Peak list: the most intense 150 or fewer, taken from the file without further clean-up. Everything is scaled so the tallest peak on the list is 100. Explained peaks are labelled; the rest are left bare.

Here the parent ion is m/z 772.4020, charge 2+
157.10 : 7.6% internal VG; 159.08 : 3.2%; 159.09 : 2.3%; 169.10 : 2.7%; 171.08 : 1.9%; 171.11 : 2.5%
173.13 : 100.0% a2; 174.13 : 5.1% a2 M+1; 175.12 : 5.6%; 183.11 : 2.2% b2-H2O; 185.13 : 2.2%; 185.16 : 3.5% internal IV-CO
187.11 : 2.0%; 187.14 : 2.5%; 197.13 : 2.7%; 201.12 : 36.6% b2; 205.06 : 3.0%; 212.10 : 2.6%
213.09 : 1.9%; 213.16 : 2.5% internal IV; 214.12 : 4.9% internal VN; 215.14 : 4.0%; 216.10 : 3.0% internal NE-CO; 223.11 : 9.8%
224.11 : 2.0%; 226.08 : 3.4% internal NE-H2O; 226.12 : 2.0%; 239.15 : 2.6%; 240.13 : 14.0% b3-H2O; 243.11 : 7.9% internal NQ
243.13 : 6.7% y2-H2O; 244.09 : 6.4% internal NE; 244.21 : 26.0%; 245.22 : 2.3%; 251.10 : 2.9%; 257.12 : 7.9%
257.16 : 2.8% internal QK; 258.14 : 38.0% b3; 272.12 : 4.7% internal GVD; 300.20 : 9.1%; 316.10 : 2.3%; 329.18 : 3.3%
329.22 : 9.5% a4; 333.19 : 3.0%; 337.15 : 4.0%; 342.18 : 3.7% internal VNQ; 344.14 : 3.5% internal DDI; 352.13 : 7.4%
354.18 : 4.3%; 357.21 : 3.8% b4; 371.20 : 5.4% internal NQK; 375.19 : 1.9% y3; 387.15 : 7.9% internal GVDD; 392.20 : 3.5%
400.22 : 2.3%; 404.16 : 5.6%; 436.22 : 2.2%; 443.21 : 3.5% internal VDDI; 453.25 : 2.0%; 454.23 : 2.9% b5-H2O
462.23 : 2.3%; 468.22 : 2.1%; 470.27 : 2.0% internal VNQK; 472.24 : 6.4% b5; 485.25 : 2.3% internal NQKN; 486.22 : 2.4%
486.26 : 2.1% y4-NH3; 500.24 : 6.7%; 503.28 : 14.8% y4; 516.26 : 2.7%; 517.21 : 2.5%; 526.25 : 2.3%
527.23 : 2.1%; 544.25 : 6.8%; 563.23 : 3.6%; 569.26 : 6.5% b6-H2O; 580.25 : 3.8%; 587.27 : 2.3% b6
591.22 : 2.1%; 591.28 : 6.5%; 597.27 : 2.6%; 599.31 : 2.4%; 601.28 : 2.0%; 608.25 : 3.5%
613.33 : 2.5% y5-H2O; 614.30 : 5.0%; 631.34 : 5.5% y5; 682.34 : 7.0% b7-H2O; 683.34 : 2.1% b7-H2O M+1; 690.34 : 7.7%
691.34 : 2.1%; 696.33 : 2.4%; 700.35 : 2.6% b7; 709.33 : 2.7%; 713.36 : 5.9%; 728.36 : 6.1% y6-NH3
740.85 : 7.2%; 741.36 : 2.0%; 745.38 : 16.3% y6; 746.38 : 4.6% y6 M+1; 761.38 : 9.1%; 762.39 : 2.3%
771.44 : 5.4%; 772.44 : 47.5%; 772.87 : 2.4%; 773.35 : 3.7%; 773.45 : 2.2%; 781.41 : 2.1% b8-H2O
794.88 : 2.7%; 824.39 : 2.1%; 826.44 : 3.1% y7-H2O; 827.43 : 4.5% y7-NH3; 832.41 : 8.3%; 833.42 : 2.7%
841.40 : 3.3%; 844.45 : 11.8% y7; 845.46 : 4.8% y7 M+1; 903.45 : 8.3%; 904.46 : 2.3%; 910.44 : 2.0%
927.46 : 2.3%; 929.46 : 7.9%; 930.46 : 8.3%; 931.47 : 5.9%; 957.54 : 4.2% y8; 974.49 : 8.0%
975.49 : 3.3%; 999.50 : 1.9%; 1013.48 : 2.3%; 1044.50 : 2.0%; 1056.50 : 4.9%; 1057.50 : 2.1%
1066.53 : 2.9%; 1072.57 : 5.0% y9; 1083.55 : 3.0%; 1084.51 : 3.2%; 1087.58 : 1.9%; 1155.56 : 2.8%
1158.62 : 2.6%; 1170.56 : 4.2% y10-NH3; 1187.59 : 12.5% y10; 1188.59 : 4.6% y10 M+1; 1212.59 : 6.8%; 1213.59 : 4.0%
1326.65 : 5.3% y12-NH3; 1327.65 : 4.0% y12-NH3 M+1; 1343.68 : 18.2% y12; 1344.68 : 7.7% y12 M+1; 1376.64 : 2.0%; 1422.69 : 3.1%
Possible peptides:
1) TVGVDDIVNQKNEL, probability 99%
Chemical formula: C65H110N18O25 | Monoisotopic mass: 1542.7890 Da | Error: +0.3 ppm | Intensity explained: 53% | Backbone bonds with an ion: 10 of 13 | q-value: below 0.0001 | Taxon: Entamoeba histolytica | Measured neutral mass: 1542.789 Da | Order not shown by the fragments: T1-V2, N12-L14

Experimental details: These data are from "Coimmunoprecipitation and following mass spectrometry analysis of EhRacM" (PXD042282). Sample from Entamoeba histolytica HM-1:IMSS. Conditions of this sample: strain: HM-1:IMSS; material: trophozoites; genotype: empty vector (pEhEx-HA mock); treatment: DSP crosslinking; medium: BIS medium; extract: anti-HA co-immunoprecipitation eluate. Enzymatic digestion was performed using trypsin. Which instrument? Orbitrap Fusion Lumos.